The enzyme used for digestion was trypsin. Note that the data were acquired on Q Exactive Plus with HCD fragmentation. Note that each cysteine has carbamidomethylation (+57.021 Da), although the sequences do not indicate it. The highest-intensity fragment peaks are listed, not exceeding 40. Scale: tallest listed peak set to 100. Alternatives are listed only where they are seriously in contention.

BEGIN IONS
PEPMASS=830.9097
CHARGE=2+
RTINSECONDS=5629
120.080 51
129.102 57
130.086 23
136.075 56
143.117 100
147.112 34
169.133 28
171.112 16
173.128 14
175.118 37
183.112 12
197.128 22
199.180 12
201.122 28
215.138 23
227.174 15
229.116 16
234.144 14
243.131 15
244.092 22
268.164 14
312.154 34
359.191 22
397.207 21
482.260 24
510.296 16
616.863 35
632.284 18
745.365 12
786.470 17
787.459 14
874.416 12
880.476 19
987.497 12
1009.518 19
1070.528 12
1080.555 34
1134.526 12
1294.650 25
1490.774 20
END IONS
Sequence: GLDQLM[Oxidation]IELDGTPN[Deamidated]K
How sure: 98%
Molecular formula: C70H117N17O27S
Mass error: +1.4 ppm
Matched intensity: 37%
Backbone bonds with an ion: 8 of 14
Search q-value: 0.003
Measured neutral mass: 1659.805 Da
What each peak is: 129.10 -> y1-H2O, 130.09 -> y1-NH3, 143.12 -> a2, 147.11 -> y1, 171.11 -> b2, 359.19 -> y3, 632.28 -> y6, 745.37 -> y7, 874.42 -> y8, 987.50 -> y9, 1070.53 -> y10-CH4SO, 1080.56 -> b10-CH4SO, 1134.53 -> y10